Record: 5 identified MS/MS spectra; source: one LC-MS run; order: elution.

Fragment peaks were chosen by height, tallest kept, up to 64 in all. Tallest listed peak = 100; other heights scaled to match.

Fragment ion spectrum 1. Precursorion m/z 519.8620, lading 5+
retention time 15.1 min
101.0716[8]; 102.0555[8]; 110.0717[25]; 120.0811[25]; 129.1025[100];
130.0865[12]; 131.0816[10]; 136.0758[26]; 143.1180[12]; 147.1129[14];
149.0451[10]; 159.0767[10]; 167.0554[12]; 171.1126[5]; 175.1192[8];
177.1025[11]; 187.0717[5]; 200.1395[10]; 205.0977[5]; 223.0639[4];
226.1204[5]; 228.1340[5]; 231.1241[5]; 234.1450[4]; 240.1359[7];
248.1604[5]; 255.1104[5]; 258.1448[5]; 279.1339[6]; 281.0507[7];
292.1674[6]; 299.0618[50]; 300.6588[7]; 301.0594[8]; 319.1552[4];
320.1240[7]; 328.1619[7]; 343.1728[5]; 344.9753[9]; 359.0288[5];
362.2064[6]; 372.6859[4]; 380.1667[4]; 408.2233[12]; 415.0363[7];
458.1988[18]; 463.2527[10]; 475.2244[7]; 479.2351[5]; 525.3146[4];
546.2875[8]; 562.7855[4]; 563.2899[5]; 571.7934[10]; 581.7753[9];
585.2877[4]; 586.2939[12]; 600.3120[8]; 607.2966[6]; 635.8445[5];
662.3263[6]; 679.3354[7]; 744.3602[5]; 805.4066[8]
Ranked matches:
#1 DRADKSAVGFDYKGEVEKHTSQK - 99%
Fragment annotation:
101.0716[8] "imm. Q"; 102.0555[8] "imm. E"; 110.0717[25] "imm. H"; 120.0811[25] "imm. F"; 129.1025[100] "y(1)-H2O";
130.0865[12] "y(1)-NH3"; 131.0816[10] "n/a"; 136.0758[26] "imm. Y"; 143.1180[12] "n/a"; 147.1129[14] "y(1)";
149.0451[10] "n/a"; 159.0767[10] "n/a"; 167.0554[12] "n/a"; 171.1126[5] "n/a"; 175.1192[8] "n/a";
177.1025[11] "n/a"; 187.0717[5] "n/a"; 200.1395[10] "n/a"; 205.0977[5] "n/a"; 223.0639[4] "n/a";
226.1204[5] "n/a"; 228.1340[5] "internal-AVG"; 231.1241[5] "n/a"; 234.1450[4] "n/a"; 240.1359[7] "n/a";
248.1604[5] "n/a"; 255.1104[5] "b(2)-NH3"; 258.1448[5] "y(2)-NH3"; 279.1339[6] "n/a"; 281.0507[7] "n/a";
292.1674[6] "n/a"; 299.0618[50] "n/a"; 300.6588[7] "y(5)++"; 301.0594[8] "n/a"; 319.1552[4] "n/a";
320.1240[7] "internal-GFD"; 328.1619[7] "b(6)-H2O++"; 343.1728[5] "b(3)"; 344.9753[9] "n/a"; 359.0288[5] "n/a";
362.2064[6] "y(3)"; 372.6859[4] "b(7)++"; 380.1667[4] "n/a"; 408.2233[12] "n/a"; 415.0363[7] "n/a";
458.1988[18] "b(4)"; 463.2527[10] "y(4)"; 475.2244[7] "n/a"; 479.2351[5] "n/a"; 525.3146[4] "n/a";
546.2875[8] "n/a"; 562.7855[4] "y(10)-H2O++"; 563.2899[5] "y(10)-H2O++ 13C"; 571.7934[10] "y(10)++"; 581.7753[9] "b(11)++";
585.2877[4] "n/a"; 586.2939[12] "b(5)"; 600.3120[8] "y(5)"; 607.2966[6] "n/a"; 635.8445[5] "y(11)++";
662.3263[6] "n/a"; 679.3354[7] "n/a"; 744.3602[5] "b(7)"; 805.4066[8] "n/a"

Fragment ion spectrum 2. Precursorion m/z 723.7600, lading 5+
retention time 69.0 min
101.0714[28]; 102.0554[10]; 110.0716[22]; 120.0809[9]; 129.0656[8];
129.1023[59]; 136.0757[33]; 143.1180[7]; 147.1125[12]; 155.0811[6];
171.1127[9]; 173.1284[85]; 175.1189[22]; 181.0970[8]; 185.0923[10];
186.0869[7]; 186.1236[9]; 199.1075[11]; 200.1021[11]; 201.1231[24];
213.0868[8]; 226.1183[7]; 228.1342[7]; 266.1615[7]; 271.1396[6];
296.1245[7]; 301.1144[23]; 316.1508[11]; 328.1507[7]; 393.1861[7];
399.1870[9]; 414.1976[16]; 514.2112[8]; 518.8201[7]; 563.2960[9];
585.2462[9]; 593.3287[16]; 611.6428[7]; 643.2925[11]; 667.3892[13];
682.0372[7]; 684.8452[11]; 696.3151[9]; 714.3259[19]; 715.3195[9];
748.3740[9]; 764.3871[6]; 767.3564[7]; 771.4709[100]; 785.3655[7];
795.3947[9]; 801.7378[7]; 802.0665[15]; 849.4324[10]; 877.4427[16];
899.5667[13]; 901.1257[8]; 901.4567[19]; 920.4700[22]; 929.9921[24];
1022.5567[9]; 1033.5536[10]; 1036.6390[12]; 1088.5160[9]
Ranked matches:
#1 TVDPTEAAQAGGLDEDGKGPEQNPAEHKPSVIVTR with an M+1 precursor - 85%
#2 TVDPTEAAQ[Deamidated]AGGLDEDGKGPEQNPAEHKPSVIVTR - 5%
Fragment annotation, assuming the first:
101.0714[28] "imm. Q"; 102.0554[10] "imm. E"; 110.0716[22] "imm. H"; 120.0809[9] "n/a"; 129.0656[8] "internal-AG";
129.1023[59] "n/a"; 136.0757[33] "n/a"; 143.1180[7] "internal-GL-CO"; 147.1125[12] "n/a"; 155.0811[6] "internal-GP";
171.1127[9] "internal-GL"; 173.1284[85] "a(2)"; 175.1189[22] "y(1)"; 181.0970[8] "internal-PT-H2O"; 185.0923[10] "internal-PS";
186.0869[7] "internal-AGG"; 186.1236[9] "internal-GK"; 199.1075[11] "internal-PT"; 200.1021[11] "internal-AQ"; 201.1231[24] "b(2)";
213.0868[8] "internal-DP"; 226.1183[7] "n/a"; 228.1342[7] "internal-GGL"; 266.1615[7] "internal-HK"; 271.1396[6] "internal-AAQ";
296.1245[7] "n/a"; 301.1144[23] "n/a"; 316.1508[11] "b(3)"; 328.1507[7] "internal-PTE"; 393.1861[7] "n/a";
399.1870[9] "internal-PTEA"; 414.1976[16] "n/a"; 514.2112[8] "n/a"; 518.8201[7] "y(9)++"; 563.2960[9] "internal-PAEHK";
585.2462[9] "n/a"; 593.3287[16] "n/a"; 611.6428[7] "n/a"; 643.2925[11] "b(6)"; 667.3892[13] "y(12)++";
682.0372[7] "y(19)+++"; 684.8452[11] "n/a"; 696.3151[9] "b(7)-H2O"; 714.3259[19] "b(7)"; 715.3195[9] "n/a";
748.3740[9] "n/a"; 764.3871[6] "n/a"; 767.3564[7] "b(8)-H2O"; 771.4709[100] "y(7)"; 785.3655[7] "b(8)";
795.3947[9] "n/a"; 801.7378[7] "y(22)+++"; 802.0665[15] "y(22)+++ 13C"; 849.4324[10] "n/a"; 877.4427[16] "y(25)+++";
899.5667[13] "y(8)"; 901.1257[8] "y(26)+++"; 901.4567[19] "y(26)+++ 13C"; 920.4700[22] "n/a"; 929.9921[24] "y(17)++";
1022.5567[9] "y(19)++"; 1033.5536[10] "n/a"; 1036.6390[12] "y(9)"; 1088.5160[9] "n/a"

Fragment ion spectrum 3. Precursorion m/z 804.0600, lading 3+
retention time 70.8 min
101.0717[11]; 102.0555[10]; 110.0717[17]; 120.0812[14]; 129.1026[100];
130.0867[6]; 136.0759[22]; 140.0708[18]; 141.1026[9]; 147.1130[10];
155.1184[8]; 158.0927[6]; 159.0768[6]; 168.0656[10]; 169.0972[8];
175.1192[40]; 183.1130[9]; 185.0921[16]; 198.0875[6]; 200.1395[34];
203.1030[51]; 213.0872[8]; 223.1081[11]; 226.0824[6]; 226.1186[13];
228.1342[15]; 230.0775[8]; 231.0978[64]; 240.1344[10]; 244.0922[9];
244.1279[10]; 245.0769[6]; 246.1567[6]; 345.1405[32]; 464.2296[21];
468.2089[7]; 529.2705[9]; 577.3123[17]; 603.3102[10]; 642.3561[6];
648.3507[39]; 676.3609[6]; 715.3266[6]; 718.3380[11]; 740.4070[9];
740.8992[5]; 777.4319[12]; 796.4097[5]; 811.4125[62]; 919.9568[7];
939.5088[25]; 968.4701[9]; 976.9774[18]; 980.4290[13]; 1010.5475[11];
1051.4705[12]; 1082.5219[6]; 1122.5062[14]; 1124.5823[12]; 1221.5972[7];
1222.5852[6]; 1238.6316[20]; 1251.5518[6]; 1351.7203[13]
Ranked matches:
#1 TENLNDDEKLNNAKYAISMAR - 99%
Fragment annotation:
101.0717[11] "n/a"; 102.0555[10] "imm. E"; 110.0717[17] "n/a"; 120.0812[14] "n/a"; 129.1026[100] "n/a";
130.0867[6] "n/a"; 136.0759[22] "imm. Y"; 140.0708[18] "n/a"; 141.1026[9] "n/a"; 147.1130[10] "n/a";
155.1184[8] "n/a"; 158.0927[6] "y(1)-NH3"; 159.0768[6] "n/a"; 168.0656[10] "n/a"; 169.0972[8] "n/a";
175.1192[40] "y(1)"; 183.1130[9] "n/a"; 185.0921[16] "n/a"; 198.0875[6] "n/a"; 200.1395[34] "internal-AK";
203.1030[51] "a(2)"; 213.0872[8] "b(2)-H2O"; 223.1081[11] "n/a"; 226.0824[6] "internal-EN-H2O"; 226.1186[13] "n/a";
228.1342[15] "internal-NL"; 230.0775[8] "internal-ND"; 231.0978[64] "b(2)"; 240.1344[10] "n/a"; 244.0922[9] "internal-EN";
244.1279[10] "n/a"; 245.0769[6] "internal-DE"; 246.1567[6] "y(2)"; 345.1405[32] "b(3)"; 464.2296[21] "y(4)";
468.2089[7] "n/a"; 529.2705[9] "n/a"; 577.3123[17] "y(5)"; 603.3102[10] "n/a"; 642.3561[6] "n/a";
648.3507[39] "y(6)"; 676.3609[6] "y(12)++"; 715.3266[6] "n/a"; 718.3380[11] "n/a"; 740.4070[9] "y(13)++";
740.8992[5] "n/a"; 777.4319[12] "n/a"; 796.4097[5] "y(14)-NH3++"; 811.4125[62] "y(7)"; 919.9568[7] "y(16)++";
939.5088[25] "y(8)"; 968.4701[9] "y(17)-NH3++"; 976.9774[18] "y(17)++"; 980.4290[13] "n/a"; 1010.5475[11] "y(9)";
1051.4705[12] "n/a"; 1082.5219[6] "n/a"; 1122.5062[14] "n/a"; 1124.5823[12] "y(10)"; 1221.5972[7] "y(11)-NH3";
1222.5852[6] "n/a"; 1238.6316[20] "y(11)"; 1251.5518[6] "n/a"; 1351.7203[13] "y(12)"

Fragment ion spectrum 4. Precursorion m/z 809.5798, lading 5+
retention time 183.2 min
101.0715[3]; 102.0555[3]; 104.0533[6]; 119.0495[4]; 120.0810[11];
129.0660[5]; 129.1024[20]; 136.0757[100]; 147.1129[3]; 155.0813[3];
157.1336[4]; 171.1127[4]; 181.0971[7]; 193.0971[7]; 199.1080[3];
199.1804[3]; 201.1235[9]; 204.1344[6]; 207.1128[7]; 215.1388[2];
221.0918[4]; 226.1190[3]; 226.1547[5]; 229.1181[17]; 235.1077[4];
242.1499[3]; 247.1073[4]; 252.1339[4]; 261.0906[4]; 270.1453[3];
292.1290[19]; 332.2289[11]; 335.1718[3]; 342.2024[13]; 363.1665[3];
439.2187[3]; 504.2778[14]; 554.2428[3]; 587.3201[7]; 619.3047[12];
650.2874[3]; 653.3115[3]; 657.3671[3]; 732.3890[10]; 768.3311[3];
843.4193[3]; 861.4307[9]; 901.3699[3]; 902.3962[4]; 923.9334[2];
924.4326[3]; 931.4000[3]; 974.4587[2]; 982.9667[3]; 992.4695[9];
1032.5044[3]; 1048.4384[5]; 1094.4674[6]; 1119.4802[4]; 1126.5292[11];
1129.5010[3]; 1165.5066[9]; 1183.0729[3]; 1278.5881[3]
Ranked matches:
#1 AGYAGEDC[Carbamidomethyl]PKVDFPTAIGMVVERDDGSTLMEIDGDKGK - 90%
Fragment annotation:
101.0715[3] "a(2)"; 102.0555[3] "imm. E"; 104.0533[6] "imm. M"; 119.0495[4] "n/a"; 120.0810[11] "imm. F";
129.0660[5] "b(2)"; 129.1024[20] "y(1)-H2O"; 136.0757[100] "imm. Y"; 147.1129[3] "y(1)"; 155.0813[3] "n/a";
157.1336[4] "n/a"; 171.1127[4] "internal-IG"; 181.0971[7] "internal-PT-H2O"; 193.0971[7] "internal-GY-CO"; 199.1080[3] "internal-PT";
199.1804[3] "n/a"; 201.1235[9] "internal-VE-CO"; 204.1344[6] "y(2)"; 207.1128[7] "internal-YA-CO"; 215.1388[2] "internal-TL";
221.0918[4] "internal-GY"; 226.1190[3] "n/a"; 226.1547[5] "internal-PK"; 229.1181[17] "internal-VE"; 235.1077[4] "internal-YA";
242.1499[3] "internal-AIG"; 247.1073[4] "n/a"; 252.1339[4] "internal-PTA-H2O"; 261.0906[4] "internal-ME"; 270.1453[3] "internal-PTA";
292.1290[19] "b(3)"; 332.2289[11] "y(3)"; 335.1718[3] "a(4)"; 342.2024[13] "n/a"; 363.1665[3] "b(4)";
439.2187[3] "n/a"; 504.2778[14] "y(5)"; 554.2428[3] "n/a"; 587.3201[7] "internal-PKVDF"; 619.3047[12] "y(6)";
650.2874[3] "n/a"; 653.3115[3] "n/a"; 657.3671[3] "n/a"; 732.3890[10] "y(7)"; 768.3311[3] "n/a";
843.4193[3] "y(8)-H2O"; 861.4307[9] "y(8)"; 901.3699[3] "n/a"; 902.3962[4] "n/a"; 923.9334[2] "n/a";
924.4326[3] "y(17)-H2O++"; 931.4000[3] "n/a"; 974.4587[2] "y(9)-H2O"; 982.9667[3] "y(18)++"; 992.4695[9] "y(9)";
1032.5044[3] "y(19)++"; 1048.4384[5] "n/a"; 1094.4674[6] "n/a"; 1119.4802[4] "n/a"; 1126.5292[11] "y(21)++";
1129.5010[3] "n/a"; 1165.5066[9] "n/a"; 1183.0729[3] "y(22)++"; 1278.5881[3] "n/a"

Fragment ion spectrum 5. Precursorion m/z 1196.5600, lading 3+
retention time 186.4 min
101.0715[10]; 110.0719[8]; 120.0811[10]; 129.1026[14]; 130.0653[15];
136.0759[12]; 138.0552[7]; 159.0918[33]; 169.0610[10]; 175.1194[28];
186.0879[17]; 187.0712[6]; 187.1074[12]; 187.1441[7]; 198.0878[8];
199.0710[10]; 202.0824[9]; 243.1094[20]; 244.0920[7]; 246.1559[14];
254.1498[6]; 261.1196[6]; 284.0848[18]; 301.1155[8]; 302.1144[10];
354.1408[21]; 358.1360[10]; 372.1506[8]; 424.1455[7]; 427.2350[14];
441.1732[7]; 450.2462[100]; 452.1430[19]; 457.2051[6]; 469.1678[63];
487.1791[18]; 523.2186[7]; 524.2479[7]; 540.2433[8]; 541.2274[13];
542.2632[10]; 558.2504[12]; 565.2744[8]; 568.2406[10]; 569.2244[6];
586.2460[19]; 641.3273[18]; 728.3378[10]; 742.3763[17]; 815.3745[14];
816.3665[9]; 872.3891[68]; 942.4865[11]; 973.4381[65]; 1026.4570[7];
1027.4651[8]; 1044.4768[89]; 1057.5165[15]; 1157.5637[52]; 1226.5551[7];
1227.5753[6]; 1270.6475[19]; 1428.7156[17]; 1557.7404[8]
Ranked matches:
#1 EGGQDVPSNKDVTSLDWNSEGTLLATGSYDGFAR with an M+1 precursor - 90%
Fragment annotation:
101.0715[10] "imm. Q"; 110.0719[8] "n/a"; 120.0811[10] "imm. F"; 129.1026[14] "n/a"; 130.0653[15] "n/a";
136.0759[12] "imm. Y"; 138.0552[7] "n/a"; 159.0918[33] "imm. W"; 169.0610[10] "b(2)-H2O"; 175.1194[28] "y(1)";
186.0879[17] "internal-GQ"; 187.0712[6] "b(2)"; 187.1074[12] "n/a"; 187.1441[7] "n/a"; 198.0878[8] "n/a";
199.0710[10] "n/a"; 202.0824[9] "internal-SN"; 243.1094[20] "internal-GGQ"; 244.0920[7] "b(3)"; 246.1559[14] "y(2)";
254.1498[6] "n/a"; 261.1196[6] "n/a"; 284.0848[18] "n/a"; 301.1155[8] "internal-GQD"; 302.1144[10] "internal-DW";
354.1408[21] "b(4)-H2O"; 358.1360[10] "internal-GGQD"; 372.1506[8] "b(4)"; 424.1455[7] "n/a"; 427.2350[14] "n/a";
441.1732[7] "n/a"; 450.2462[100] "y(4)"; 452.1430[19] "n/a"; 457.2051[6] "n/a"; 469.1678[63] "b(5)-H2O";
487.1791[18] "b(5)"; 523.2186[7] "n/a"; 524.2479[7] "n/a"; 540.2433[8] "n/a"; 541.2274[13] "n/a";
542.2632[10] "n/a"; 558.2504[12] "a(6)"; 565.2744[8] "y(5)"; 568.2406[10] "b(6)-H2O"; 569.2244[6] "b(6)-NH3";
586.2460[19] "b(6)"; 641.3273[18] "internal-PSNKDV"; 728.3378[10] "y(6)"; 742.3763[17] "n/a"; 815.3745[14] "y(7)";
816.3665[9] "n/a"; 872.3891[68] "y(8)"; 942.4865[11] "n/a"; 973.4381[65] "y(9)"; 1026.4570[7] "y(10)-H2O";
1027.4651[8] "y(10)-H2O 13C"; 1044.4768[89] "y(10)"; 1057.5165[15] "n/a"; 1157.5637[52] "y(11)"; 1226.5551[7] "b(12)";
1227.5753[6] "n/a"; 1270.6475[19] "y(12)"; 1428.7156[17] "y(14)"; 1557.7404[8] "y(15)"

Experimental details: Sample species: Homo sapiens. The sample: material: peripheral blood mononuclear cells; treatment: inflammatory stimulation plus dexamethasone; extract: nuclear proteins; method: Q Exactive LC-MS/MS. Digestion protease: trypsin. Fragmented by HCD.